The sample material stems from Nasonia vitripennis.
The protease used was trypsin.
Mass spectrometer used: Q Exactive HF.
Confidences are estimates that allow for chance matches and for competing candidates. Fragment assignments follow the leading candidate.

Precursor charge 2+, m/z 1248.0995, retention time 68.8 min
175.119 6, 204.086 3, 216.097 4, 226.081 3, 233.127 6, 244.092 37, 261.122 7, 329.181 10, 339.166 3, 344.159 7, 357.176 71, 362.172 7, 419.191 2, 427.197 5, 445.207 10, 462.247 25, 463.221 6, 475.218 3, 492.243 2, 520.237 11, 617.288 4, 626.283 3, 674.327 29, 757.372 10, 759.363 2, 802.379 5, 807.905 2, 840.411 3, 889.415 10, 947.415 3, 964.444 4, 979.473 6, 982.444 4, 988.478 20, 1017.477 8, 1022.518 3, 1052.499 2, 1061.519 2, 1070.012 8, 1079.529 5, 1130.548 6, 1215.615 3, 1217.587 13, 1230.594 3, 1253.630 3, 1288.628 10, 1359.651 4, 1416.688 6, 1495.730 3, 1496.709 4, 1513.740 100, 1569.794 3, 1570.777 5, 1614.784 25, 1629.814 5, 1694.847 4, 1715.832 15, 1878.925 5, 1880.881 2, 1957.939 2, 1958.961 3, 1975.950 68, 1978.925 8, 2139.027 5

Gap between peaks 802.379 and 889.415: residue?
A residue mass of 87.032, that of serine (S), matches the observed gap of 87.036.

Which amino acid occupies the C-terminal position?
R, that is, arginine.

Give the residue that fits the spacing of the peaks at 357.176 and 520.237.
The gap is 163.061, which matches tyrosine (Y), residue mass 163.063.

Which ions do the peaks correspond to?
m/z 175.119: y1 +R
m/z 462.247: y4 +GMV
m/z 674.327: y6 +PD
m/z 802.379: y7 +Q
m/z 889.415: y8 +S
m/z 1017.477: y9 +Q
m/z 1130.548: y10 +L
m/z 1217.587: y11 +S
m/z 1288.628: y12 +A
m/z 1359.651: y13 +A
m/z 1416.688: y14 +G
m/z 1513.740: y15 +P
m/z 757.372: y15²⁺
m/z 1614.784: y16 +T
m/z 807.905: y16²⁺
m/z 1715.832: y17 +T
m/z 1975.950: y19 +PY
m/z 988.478: y19²⁺
m/z 2139.027: y20 +Y
m/z 1070.012: y20²⁺
m/z 244.092: b2 +NE
m/z 357.176: b3 +L
m/z 520.237: b4 +Y
m/z 617.288: b5 +P
m/z 982.444: b8 +YTT
m/z 1495.730: y15-H2O
m/z 1496.709: y15-NH3
m/z 1957.939: y19-H2O
m/z 979.473: y19-H2O²⁺
m/z 226.081: b2-H2O
m/z 339.166: b3-H2O
m/z 964.444: b8-H2O
m/z 216.097: a2
m/z 329.181: a3
m/z 492.243: a4
m/z 233.127: int YP-CO
m/z 261.122: int YP
m/z 344.159: int PYT-H2O
m/z 362.172: int PYT

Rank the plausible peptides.
NELYPYTTPGAASLQSQPDGMVR - 99%

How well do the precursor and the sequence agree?
The m/z calculates to 1248.0972, so the error is +1.8 ppm.